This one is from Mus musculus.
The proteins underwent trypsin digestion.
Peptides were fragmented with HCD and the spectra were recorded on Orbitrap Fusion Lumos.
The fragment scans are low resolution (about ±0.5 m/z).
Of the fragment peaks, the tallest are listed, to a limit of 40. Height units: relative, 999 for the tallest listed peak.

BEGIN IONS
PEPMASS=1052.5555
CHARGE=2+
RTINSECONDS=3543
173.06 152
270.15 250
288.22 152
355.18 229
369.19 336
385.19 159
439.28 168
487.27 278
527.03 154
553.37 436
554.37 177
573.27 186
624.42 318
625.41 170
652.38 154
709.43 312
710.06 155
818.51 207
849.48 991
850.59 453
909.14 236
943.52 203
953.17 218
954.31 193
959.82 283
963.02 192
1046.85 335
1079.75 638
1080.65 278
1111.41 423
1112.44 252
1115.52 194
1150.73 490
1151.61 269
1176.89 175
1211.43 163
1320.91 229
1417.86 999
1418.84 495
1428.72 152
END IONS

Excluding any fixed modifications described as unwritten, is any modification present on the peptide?
Negative.

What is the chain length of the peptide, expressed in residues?
21 residues.

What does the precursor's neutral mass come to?
2103.096 Da, obtained as 2 × (m/z − 1.00728).

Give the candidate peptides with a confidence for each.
{"SISVGENPGLATEPQAPAPIR": "99%"}

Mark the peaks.
385.19 y3, 553.37 y5, 624.42 y6, 849.48 y8, 1079.75 y10, 1150.73 y11, 1320.91 y13, 1417.86 y14, 709.43 y14++, 909.14 y18++, 573.27 b6, 439.28 y4-NH3, 943.52 y19-H2O++, 270.15 b3-H2O, 369.19 b4-H2O, 173.06 a2, 288.22 b3 or y2, 554.37 y5 M+1, 625.41 y6 M+1, 850.59 y8 M+1, 1080.65 y10 M+1, 1151.61 y11 M+1, 1418.84 y14 M+1

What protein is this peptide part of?
Mapkbp1 protein (Mapkbp1, Q921Q9), residues 411 to 431.

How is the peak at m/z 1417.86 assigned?
m/z: 1417.86 | Ion: y14 | Description: the last 14 residues (PGLATEPQAPAPIR), charge 1+